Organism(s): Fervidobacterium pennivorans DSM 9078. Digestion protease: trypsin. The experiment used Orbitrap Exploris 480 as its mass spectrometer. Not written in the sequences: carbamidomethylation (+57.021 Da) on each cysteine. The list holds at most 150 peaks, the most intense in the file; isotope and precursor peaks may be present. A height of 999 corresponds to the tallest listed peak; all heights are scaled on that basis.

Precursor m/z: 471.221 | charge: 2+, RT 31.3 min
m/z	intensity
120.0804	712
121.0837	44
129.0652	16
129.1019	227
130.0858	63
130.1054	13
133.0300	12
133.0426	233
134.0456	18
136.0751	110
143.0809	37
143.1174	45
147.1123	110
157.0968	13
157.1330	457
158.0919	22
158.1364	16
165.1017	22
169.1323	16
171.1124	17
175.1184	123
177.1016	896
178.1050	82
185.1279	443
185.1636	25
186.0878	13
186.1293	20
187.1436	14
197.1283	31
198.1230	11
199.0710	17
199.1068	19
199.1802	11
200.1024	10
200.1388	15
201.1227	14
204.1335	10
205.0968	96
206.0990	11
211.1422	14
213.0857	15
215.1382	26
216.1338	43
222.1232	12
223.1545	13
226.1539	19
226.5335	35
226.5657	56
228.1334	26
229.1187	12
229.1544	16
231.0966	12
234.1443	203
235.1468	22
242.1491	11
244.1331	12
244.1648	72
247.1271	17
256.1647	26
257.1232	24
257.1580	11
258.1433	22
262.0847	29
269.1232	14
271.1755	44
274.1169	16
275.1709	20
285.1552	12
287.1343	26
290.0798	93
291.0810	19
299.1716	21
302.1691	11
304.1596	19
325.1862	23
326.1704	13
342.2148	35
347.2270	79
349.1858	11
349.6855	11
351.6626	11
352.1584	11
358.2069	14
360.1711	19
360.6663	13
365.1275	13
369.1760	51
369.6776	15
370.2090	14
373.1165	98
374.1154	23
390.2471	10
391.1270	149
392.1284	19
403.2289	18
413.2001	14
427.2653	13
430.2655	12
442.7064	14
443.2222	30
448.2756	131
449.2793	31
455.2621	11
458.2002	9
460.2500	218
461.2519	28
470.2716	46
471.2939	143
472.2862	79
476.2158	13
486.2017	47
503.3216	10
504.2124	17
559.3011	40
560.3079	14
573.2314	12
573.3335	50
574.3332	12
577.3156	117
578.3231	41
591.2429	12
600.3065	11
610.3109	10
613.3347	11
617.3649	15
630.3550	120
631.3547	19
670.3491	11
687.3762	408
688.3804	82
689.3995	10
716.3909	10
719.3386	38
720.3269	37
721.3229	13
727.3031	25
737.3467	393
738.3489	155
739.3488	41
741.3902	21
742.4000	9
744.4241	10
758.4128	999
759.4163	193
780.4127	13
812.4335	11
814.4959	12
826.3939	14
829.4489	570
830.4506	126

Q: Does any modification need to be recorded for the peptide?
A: The answer is no.

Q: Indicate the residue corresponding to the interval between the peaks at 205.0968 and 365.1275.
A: The gap equals 160.0307 and corresponds to cysteine (C) with carbamidomethylation, which has a residue mass of 160.0306.

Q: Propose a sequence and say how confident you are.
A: GFCETLSK
Match confidence: confident
Other contenders: none

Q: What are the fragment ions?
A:
120.0804 → immonium F
121.0837 → immonium F 13C
129.1019 → y1-H2O
130.0858 → y1-NH3
130.1054 → y1-H2O 13C
133.0426 → immonium C(cam)
134.0456 → immonium C(cam) 13C
147.1123 → y1
177.1016 → a2
178.1050 → a2 13C
205.0968 → b2
206.0990 → b2 13C
216.1338 → y2-H2O
234.1443 → y2
235.1468 → y2 13C
302.1691 → int. TLS
347.2270 → y3
360.1711 → y6-H2O++
360.6663 → y6-NH3++
365.1275 → b3
369.1760 → y6++
369.6776 → y6++ 13C
373.1165 → int. CET-H2O
391.1270 → int. CET
392.1284 → int. CET 13C
430.2655 → y4-H2O
442.7064 → y7++
448.2756 → y4
449.2793 → y4 13C
504.2124 → int. CETL
559.3011 → y5-H2O
560.3079 → y5-H2O 13C
577.3156 → y5
578.3231 → y5 13C
719.3386 → y6-H2O
720.3269 → y6-NH3
737.3467 → y6
738.3489 → y6 13C
739.3488 → y6 13C2
Further peaks fit a co-eluting peptide: IAAGGIGVER [z=2] - y1 175.1184, b2 185.1279, b3 256.1647, y2 304.1596, b5 370.2090, y3 403.2289, y4 460.2500, y5 573.3335, y6 630.3550, y7 687.3762, y8 758.4128, y9 829.4489